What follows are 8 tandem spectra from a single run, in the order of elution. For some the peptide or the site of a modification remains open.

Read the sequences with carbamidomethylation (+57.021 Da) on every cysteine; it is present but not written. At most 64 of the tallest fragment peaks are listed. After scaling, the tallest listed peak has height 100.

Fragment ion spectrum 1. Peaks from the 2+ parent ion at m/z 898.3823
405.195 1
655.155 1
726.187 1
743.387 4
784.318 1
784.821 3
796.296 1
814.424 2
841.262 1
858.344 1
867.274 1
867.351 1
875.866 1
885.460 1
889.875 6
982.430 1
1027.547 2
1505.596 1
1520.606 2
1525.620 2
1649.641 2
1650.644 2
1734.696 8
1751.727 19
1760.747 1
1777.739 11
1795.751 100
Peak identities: y3 (405.195), y7 (743.387), y16^2 (784.318), y8 (814.424), y9 (885.460), b16 (1520.606), b17 (1649.641), b17 isotope (1650.644), precursor (1795.751)
Suggested sequence: VEAETDAAAAAPAAVEEK with an iron(III) ion in place of three protons (+52.911 Da) (unlocalised) [40%]
Precursor neutral mass: 1794.750 Da

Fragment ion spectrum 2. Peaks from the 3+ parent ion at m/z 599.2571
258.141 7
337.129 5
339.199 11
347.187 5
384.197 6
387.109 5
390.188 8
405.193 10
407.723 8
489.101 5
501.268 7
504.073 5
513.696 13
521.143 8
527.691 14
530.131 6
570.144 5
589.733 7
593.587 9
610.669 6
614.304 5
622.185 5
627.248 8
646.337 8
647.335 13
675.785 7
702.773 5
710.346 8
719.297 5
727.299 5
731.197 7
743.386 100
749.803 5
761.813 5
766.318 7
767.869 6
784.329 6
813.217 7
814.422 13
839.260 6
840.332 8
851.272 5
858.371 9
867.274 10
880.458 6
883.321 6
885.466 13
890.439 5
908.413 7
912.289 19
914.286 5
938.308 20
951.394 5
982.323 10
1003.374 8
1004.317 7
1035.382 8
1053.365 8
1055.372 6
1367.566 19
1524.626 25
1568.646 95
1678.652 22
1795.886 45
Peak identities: y2-H2O (258.141), internal-PAAV (339.199), y3 (405.193), y8^2 (407.723), precursor-NH3^3 (593.587), y6 (646.337), y14-NH3^2 (675.785), y7 (743.386), y16^2 (784.329), y8 (814.422), y17-NH3^2 (840.332), y9 (885.466), b10 (982.323), b11 (1053.365), y14 (1367.566), y17-H2O (1678.652)
Suggested sequence: VEAETDAAAAAPAAVEEK plus an iron(III) ion in place of three protons (+52.911 Da), site not determined [40%]
Precursor neutral mass: 1794.749 Da

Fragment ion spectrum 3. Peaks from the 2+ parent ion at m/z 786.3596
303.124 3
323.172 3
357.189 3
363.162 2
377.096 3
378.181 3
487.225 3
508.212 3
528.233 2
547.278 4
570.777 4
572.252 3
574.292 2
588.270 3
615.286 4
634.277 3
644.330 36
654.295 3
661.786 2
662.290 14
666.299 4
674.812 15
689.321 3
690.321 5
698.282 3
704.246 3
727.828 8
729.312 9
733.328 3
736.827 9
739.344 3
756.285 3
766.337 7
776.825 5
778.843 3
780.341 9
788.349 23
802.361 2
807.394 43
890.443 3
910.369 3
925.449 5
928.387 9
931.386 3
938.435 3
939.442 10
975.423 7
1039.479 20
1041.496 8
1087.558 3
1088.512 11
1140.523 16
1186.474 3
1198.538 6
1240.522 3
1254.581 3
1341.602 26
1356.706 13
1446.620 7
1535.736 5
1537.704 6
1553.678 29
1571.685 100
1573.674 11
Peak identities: y5 (547.278), y10^2 (570.777), b7 (634.277), y6 (644.330), y13-H2O^2 (662.290), y14-H2O^2 (727.828), y14^2 (736.827), y7 (807.394), b9-H2O (910.369), b9 (928.387), y8 (938.435), y9 (1039.479), y10 (1140.523), y12 (1254.581), y13 (1341.602)
Suggested sequence: VMSGGTTMYPGISDR [99%]
Calculated mass: 1570.7120 Da; Bonds covered: 9 of 14; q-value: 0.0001; Precursor neutral mass: 1570.705 Da; Order taken from the database: G11-R15

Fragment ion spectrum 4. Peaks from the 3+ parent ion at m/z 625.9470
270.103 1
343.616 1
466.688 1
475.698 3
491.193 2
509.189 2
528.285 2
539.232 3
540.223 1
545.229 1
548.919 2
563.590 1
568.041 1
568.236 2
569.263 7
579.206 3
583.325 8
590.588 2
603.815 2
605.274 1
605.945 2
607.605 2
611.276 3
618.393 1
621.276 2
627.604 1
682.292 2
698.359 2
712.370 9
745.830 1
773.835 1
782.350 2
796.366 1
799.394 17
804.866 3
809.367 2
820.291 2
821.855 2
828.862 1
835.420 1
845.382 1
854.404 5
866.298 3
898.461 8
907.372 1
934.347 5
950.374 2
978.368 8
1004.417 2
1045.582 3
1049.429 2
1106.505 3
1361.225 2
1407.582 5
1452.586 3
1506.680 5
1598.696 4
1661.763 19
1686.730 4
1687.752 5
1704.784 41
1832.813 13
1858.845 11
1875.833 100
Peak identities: y5 (583.325), y6 (712.370), y7 (799.394), y8 (898.461), a9 (950.374), b9 (978.368), y12 (1407.582), y13 (1506.680), y15-H2O (1686.730), y15-NH3 (1687.752), y15 (1704.784), precursor (1875.833)
Suggested sequence: GNPTVEVDLVSETGLHR plus an iron(III) ion in place of three protons (+52.911 Da), site not determined [40%]
Precursor neutral mass: 1874.819 Da

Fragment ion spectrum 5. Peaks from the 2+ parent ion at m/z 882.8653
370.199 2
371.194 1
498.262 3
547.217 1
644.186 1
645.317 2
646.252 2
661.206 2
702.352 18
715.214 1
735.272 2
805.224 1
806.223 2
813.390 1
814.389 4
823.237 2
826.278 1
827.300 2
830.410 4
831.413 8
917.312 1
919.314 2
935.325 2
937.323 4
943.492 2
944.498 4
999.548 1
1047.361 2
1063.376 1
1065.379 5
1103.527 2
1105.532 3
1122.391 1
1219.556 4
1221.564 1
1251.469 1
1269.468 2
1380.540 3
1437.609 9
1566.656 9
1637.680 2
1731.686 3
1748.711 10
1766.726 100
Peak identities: y4 (498.262), y6 (702.352), y7-NH3 (813.390), y7 (830.410), b8-H2O (917.312), b8 (935.325), y8 (943.492), b9 (1063.376), y9 (1103.527)
Suggested sequence: EAEGCDCLQGFQITH [90%]
Calculated mass: 1763.7243 Da; Bonds covered: 5 of 14; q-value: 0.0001; Precursor neutral mass: 1763.716 Da; Order taken from the database: E1-D6, G10-F11, Q12-H15

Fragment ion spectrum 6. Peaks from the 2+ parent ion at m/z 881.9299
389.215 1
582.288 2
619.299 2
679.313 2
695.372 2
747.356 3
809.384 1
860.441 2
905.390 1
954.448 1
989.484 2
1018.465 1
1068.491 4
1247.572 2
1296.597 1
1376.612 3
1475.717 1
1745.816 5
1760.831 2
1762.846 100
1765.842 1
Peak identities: b5 (582.288), y6 (679.313), b6 (695.372), y8 (954.448), y9 (1068.491), y11 (1296.597), precursor (1762.846)
Suggested sequence: PQIQDINFQCSLGSR [90%]
Calculated mass: 1761.8468 Da; Bonds covered: 5 of 14; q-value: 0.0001; Precursor neutral mass: 1761.845 Da; Order taken from the database: P1-Q4, F8-Q9, C10-R15

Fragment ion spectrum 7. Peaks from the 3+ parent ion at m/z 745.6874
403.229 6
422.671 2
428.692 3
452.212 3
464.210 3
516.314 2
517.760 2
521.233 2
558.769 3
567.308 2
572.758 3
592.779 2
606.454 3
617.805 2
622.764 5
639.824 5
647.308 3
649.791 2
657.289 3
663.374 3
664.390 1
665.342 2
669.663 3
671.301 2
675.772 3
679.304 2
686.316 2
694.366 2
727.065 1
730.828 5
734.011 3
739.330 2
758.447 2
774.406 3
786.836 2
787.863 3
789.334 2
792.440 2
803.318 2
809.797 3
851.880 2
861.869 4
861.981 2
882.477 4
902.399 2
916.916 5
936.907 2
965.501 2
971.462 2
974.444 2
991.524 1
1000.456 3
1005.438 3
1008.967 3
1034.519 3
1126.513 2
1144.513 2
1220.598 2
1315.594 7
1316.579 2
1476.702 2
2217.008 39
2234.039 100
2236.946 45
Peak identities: y4 (403.229), y5 (516.314), y9^2 (517.760), b10^2 (572.758), b12-NH3^2 (649.791), y6 (663.374), y7-NH3 (774.406), b14^2 (786.836), b7 (803.318), b15-NH3^2 (851.880), b8 (902.399), b16^2 (916.916), b18-H2O^2 (1000.456), y9 (1034.519), b10-H2O (1126.513), b10 (1144.513), y11 (1220.598), b12 (1315.594)
Suggested sequence: LGEHNIDVLEGNEQFINAAK and an aluminium ion in place of three protons (+23.958 Da), position not fixed by the fragments [40%]
Precursor neutral mass: 2234.040 Da

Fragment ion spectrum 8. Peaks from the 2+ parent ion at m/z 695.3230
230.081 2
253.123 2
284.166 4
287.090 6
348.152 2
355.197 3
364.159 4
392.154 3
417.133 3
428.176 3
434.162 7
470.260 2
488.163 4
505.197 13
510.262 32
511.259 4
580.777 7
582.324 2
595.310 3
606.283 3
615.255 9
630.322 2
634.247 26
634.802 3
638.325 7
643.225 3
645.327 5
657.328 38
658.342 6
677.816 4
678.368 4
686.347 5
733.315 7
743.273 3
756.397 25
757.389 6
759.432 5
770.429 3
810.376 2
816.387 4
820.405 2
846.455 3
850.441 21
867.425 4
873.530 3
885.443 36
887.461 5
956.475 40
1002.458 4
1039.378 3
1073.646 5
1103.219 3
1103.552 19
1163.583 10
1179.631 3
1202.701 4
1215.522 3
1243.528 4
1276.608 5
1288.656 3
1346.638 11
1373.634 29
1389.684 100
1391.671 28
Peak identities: b2 (230.081), y2 (284.166), internal-FAE (348.152), internal-PEH (364.159), b4 (434.162), b5 (505.197), y4 (510.262), y10^2 (580.777), b6 (634.247), y5 (657.328), b7 (733.315), y6 (756.397), y7-H2O (867.425), y7 (885.443), y8 (956.475), y9 (1103.552), b11 (1243.528)
Suggested sequence: (carb)-ADGFAEVFPEHK [85%]
Calculated mass: 1388.6361 Da; Bonds covered: 9 of 11; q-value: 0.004; Precursor neutral mass: 1388.631 Da; Order taken from the database: A1-D2, P9-E10

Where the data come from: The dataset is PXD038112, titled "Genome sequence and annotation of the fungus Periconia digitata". Sample organism: Periconia digitata. The sample: strain: Y3 (CNCM I-4278); material: mycelium. The peptides result from digestion with trypsin. Instrument of acquisition: timsTOF Pro.